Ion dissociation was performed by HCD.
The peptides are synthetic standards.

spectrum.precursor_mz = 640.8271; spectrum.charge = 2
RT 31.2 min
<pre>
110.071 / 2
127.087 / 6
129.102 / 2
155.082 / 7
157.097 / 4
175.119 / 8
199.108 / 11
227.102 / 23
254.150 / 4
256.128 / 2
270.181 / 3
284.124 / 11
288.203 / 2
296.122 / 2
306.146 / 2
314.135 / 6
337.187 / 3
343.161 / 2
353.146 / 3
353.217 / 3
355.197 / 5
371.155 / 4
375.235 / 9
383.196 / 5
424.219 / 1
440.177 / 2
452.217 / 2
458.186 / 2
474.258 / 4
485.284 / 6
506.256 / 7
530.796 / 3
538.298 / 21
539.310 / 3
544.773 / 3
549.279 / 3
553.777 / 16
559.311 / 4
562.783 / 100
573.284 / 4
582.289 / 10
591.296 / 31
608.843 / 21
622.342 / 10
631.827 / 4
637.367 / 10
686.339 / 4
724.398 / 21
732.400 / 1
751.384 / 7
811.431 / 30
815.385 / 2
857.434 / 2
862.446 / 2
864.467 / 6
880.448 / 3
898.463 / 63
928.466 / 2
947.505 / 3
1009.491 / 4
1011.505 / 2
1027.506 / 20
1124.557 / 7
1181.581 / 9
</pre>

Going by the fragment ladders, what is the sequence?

Neutral mass 1279.640 Da (precursor m/z 640.8271, 2+).

y ladder as read from the C-terminus, with water plus a proton (19.018) as the base:
y1 175.119: +156.101 = R
y2 288.203: +113.084 = L/I
y3 375.235: +87.032 = S
y4 538.298: +163.063 = Y
y5 637.367: +99.069 = V
y6 724.398: +87.031 = S
y7 811.431: +87.033 = S
y8 898.463: +87.032 = S
y9 1027.506: +129.043 = E
y10 1124.557: +97.051 = P
y11 1181.581: +57.024 = G
Between the last y ion and the whole peptide (MH+): 99.07 = V

b ladder, starting at 1.007 for a proton, read from the N-terminus:
b? 157.097: +156.090 = possibly R, or G + V (order not shown)
b? 254.150: +97.053 = P
b? 383.196: +129.046 = E

The peptide matched here is VGPESSSVYSIR; its mass is calculated as 1279.641 Da. Caveat: nothing in these steps tells L from I.

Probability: 99%
Interpreted peaks: internal-GP-CO = 127.09, a2 = 129.10, internal-GP = 155.08, b2 = 157.10, y1 = 175.12, internal-PE-CO = 199.11, internal-PE = 227.10, b3 = 254.15, internal-GPE = 284.12, y2 = 288.20, internal-PES-H2O = 296.12, internal-PES = 314.14, a4 = 355.20, internal-GPES = 371.16, y3 = 375.24, b4 = 383.20, b5-H2O = 452.22, y4 = 538.30, y10-H2O^2 = 553.78, y10^2 = 562.78, y11-H2O^2 = 582.29, y11^2 = 591.30, prec-H2O^2 = 631.83, y5 = 637.37, y6 = 724.40, y7 = 811.43, y8-H2O = 880.45, y8 = 898.46, y9-H2O = 1009.49, y9 = 1027.51, y10 = 1124.56, y11 = 1181.58